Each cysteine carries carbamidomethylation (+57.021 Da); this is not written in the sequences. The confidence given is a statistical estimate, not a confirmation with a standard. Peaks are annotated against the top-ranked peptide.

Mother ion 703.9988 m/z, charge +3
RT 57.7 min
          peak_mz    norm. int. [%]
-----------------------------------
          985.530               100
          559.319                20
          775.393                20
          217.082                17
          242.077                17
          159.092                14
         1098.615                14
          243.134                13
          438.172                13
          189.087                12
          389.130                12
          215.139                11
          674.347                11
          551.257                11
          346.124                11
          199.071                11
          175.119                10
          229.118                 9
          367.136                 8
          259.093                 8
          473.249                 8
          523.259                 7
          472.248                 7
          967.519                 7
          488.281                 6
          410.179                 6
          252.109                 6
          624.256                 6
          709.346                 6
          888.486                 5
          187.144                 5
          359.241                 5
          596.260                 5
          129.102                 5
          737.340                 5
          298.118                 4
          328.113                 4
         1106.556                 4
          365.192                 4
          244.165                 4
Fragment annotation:
175.119: y1 +R
359.241: y3 +LA
488.281: y4 +E
559.319: y5 +A
674.347: y6 +D
775.393: y7 +T
888.486: y8 +L
985.530: y9 +P
1098.615: y10 +L
389.130: b3 +[+43.0058]-SEE
967.519: y9-H2O
242.077: b2-H2O
187.144: LT-CO internal
189.087: TD-CO internal
199.071: TD-H2O internal
215.139: LT internal
217.082: TD internal
243.134: EL internal
252.109: NH internal
259.093: EE internal
365.192: NHL internal
367.136: DNH internal
438.172: ADNH internal
159.092: imm. W
Proposed sequence: [+43.0058]-SEEWADNHLPLTDAELAR
Reliability: 99%
Next best: nothing close
Molecular formula: C90H136N26O33
Share of listed intensity explained: 78%
Backbone bonds with an ion: 10 of 17
Protein match: Perilipin-3 (PLIN3, O60664)
Species: Homo sapiens
Measured neutral mass: 2108.975 Da
Residues the ladder does not order: S1-E3, W4-H8, L16-A17

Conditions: The biological material was derived from Homo sapiens. Sample details: clinical group: histologically normal; time: adult; material: monocytes; extract: basic reversed-phase peptide fractionation; method: basic reversed-phase fractionation, LTQ Orbitrap Elite; fraction: 20. Enzymatic digestion was performed using trypsin. Fragmentation: HCD.